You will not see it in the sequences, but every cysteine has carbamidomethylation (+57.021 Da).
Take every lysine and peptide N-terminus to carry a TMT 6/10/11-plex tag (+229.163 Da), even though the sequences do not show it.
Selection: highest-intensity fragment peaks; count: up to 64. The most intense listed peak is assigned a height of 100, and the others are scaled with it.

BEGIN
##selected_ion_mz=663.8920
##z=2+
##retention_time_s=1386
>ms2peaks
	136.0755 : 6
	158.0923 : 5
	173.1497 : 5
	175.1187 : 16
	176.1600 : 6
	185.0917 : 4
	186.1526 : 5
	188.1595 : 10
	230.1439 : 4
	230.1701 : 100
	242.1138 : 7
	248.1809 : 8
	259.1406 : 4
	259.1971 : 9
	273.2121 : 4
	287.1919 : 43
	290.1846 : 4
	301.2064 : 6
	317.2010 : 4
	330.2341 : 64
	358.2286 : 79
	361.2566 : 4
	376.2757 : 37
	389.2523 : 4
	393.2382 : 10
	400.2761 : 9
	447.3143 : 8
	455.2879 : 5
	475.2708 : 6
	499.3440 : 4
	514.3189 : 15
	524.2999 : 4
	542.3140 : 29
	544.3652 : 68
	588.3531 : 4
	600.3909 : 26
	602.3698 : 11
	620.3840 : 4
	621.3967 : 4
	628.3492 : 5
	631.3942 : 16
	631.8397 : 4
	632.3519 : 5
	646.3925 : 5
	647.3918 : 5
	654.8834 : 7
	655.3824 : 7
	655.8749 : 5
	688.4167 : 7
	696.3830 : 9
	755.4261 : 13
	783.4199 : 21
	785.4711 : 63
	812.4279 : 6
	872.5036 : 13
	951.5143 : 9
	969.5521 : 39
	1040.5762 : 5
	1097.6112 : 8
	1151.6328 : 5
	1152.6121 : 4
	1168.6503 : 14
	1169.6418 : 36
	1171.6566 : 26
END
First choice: GAPSPGSPAK, 0.99
Molecular formula: C53[13C]8H101N13[15N]2O17
Precursor error: -1.1 ppm
Matched intensity: 70%
Bonds covered: 9 of 9
Taxon: Mus musculus
Observed mass: 1325.769 Da
Order taken from the database: none
Fragment assignments:
* 376.28 = y1
* 447.31 = y2
* 544.37 = y3
* 631.39 = y4
* 688.42 = y5
* 785.47 = y6
* 393.24 = y6++
* 872.50 = y7
* 969.55 = y8
* 1040.58 = y9
* 287.19 = b1
* 358.23 = b2
* 455.29 = b3
* 542.31 = b4
* 696.38 = b6
* 783.42 = b7
* 951.51 = b9
* 524.30 = b4-H2O
* 259.20 = a1
* 330.23 = a2
* 514.32 = a4
* 755.43 = a7
* 654.88 = precursor-H2O++
* 655.38 = precursor-NH3++
* 185.09 = int(PS)
* 242.11 = int(SPG)
* 230.17 = whole tag

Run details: Species in the dataset: Homo sapiens and Mus musculus. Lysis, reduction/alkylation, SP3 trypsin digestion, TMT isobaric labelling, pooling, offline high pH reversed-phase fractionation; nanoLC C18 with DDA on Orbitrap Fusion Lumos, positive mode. Digestion: trypsin. The method of fragmentation was HCD.